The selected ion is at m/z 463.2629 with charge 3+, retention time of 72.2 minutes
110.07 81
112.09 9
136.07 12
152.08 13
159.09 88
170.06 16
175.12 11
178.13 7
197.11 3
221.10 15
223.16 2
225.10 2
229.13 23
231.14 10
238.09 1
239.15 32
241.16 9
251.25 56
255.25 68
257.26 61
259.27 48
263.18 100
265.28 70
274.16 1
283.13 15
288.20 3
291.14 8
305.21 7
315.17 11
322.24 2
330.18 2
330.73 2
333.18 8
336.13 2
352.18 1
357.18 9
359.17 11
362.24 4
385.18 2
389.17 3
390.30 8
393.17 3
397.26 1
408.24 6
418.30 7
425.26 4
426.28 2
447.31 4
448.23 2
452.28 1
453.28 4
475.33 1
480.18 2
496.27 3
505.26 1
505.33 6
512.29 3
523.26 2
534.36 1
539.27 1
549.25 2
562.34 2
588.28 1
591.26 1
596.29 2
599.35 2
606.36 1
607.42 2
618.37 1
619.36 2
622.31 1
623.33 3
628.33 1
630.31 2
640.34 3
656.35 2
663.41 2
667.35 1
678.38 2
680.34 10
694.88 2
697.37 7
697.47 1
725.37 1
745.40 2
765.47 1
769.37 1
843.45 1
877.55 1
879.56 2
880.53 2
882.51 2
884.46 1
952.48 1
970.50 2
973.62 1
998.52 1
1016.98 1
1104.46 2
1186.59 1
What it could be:
* [+304.2071]-ISWGQSHLR - 99%
Mods: a TMTpro tag on the N-terminus
Calculated monoisotopic mass: 1386.7693 Da
Explained intensity: 26%
Observed mass: 1386.767 Da
Residues the ladder does not order: none
Annotated peaks: [(110.07, "imm. H"), (159.09, "imm. W"), (175.12, "y1"), (288.20, "y2"), (305.21, "cleaved tag"), (390.30, "a1"), (408.24, "y3-NH3"), (418.30, "b1"), (425.26, "y3"), (505.33, "b2"), (512.29, "y4"), (623.33, "y5-NH3"), (640.34, "y5"), (663.41, "a3"), (680.34, "y6-NH3"), (697.37, "y6"), (952.48, "y8-H2O"), (970.50, "y8")]

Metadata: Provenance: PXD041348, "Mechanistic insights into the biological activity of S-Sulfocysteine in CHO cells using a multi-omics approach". The sample was prepared from Cricetulus griseus. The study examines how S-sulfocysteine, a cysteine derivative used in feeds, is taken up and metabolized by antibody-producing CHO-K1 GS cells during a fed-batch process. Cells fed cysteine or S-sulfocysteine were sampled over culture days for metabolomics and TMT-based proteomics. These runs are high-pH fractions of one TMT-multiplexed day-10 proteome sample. The sample: run type: fraction series; strain: CHO-K1 GS; material: cells; extract: tryptic peptides, high pH reversed-phase fraction; fraction: fraction 4. Peptides were produced with trypsin as the protease. MS used: timsTOF Pro.